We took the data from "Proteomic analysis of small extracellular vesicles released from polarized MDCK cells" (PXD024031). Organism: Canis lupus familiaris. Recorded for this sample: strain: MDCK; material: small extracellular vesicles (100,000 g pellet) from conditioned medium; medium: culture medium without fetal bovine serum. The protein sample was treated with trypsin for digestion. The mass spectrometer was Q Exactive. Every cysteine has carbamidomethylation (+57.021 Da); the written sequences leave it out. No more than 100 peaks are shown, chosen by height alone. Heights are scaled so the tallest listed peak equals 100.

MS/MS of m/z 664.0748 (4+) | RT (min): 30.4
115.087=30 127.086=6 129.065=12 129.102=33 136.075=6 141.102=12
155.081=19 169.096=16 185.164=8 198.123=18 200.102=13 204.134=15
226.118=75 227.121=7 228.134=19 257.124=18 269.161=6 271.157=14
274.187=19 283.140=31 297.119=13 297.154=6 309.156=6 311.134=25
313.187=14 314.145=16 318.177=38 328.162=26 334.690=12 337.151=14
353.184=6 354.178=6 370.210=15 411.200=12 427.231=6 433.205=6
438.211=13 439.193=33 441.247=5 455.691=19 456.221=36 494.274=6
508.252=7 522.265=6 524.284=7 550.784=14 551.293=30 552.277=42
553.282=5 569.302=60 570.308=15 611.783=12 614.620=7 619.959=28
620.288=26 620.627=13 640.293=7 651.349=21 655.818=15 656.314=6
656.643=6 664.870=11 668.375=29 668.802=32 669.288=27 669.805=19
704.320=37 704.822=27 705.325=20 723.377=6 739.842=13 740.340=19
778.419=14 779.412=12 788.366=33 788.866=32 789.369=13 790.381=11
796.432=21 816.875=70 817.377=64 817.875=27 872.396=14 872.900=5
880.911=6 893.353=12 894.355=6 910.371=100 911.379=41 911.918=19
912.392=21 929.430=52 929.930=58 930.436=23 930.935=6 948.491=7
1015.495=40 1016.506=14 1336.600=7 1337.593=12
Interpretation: QAQQIVQPQGPAAGGPSKPGCYDNGK - 99%
Elemental formula: C112H177N35O38S
Precursor mass error: -0.5 ppm
Cleavages seen: 18 of 25
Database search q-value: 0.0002
Order not fixed by the main ion series: Q1-A2, P16-K18, P19-Y22, G25-K26
Interpreted peaks:
* 204.134 = y2
* 318.177 = y3
* 433.205 = y4
* 910.371 = y8
* 455.691 = y8^2+
* 611.783 = y11^2+
* 640.293 = y12^2+
* 1336.600 = y13
* 668.802 = y13^2+
* 704.320 = y14^2+
* 739.842 = y15^2+
* 788.366 = y16^2+
* 816.875 = y17^2+
* 880.911 = y18^2+
* 929.430 = y19^2+
* 619.959 = y19^3+
* 200.102 = b2
* 328.162 = b3
* 456.221 = b4
* 569.302 = b5
* 668.375 = b6
* 796.432 = b7
* 129.102 = y1-H2O
* 893.353 = y8-NH3
* 872.396 = y18-NH3^2+
* 311.134 = b3-NH3
* 438.211 = b4-H2O
* 439.193 = b4-NH3
* 551.293 = b5-H2O
* 552.277 = b5-NH3
* 651.349 = b6-NH3
* 778.419 = b7-H2O
* 779.412 = b7-NH3
* 127.086 = internal GP-CO
* 129.065 = internal AG
* 141.102 = internal PA-CO
* 155.081 = internal GP
* 169.096 = internal PA
* 198.123 = internal QP-CO
* 226.118 = internal QP
* 228.134 = internal VQ
* 257.124 = internal QQ
* 283.140 = internal PQG
* 297.154 = internal GPAA
* 313.187 = internal PSK
* 354.178 = internal QPQ
* 370.210 = internal QQI
* 411.200 = internal QPQG
* 441.247 = internal AQQI
* 522.265 = internal PQGPAA
* 136.075 = imm(Y)
* 227.121 = internal QP isotope
* 553.282 = b5-NH3 isotope
* 570.308 = b5 isotope
* 620.288 = y19^3+ isotope
* 620.627 = y19^3+ 2nd isotope
* 704.822 = y14^2+ isotope
* 705.325 = y14^2+ 2nd isotope
* 740.340 = y15^2+ isotope
* 788.866 = y16^2+ isotope
* 789.369 = y16^2+ 2nd isotope
* 817.377 = y17^2+ isotope
* 817.875 = y17^2+ 2nd isotope
* 872.900 = y18-NH3^2+ isotope
* 894.355 = y8-NH3 isotope
* 911.379 = y8 isotope
* 929.930 = y19^2+ isotope
* 930.436 = y19^2+ 2nd isotope
* 930.935 = y19^2+ 3rd isotope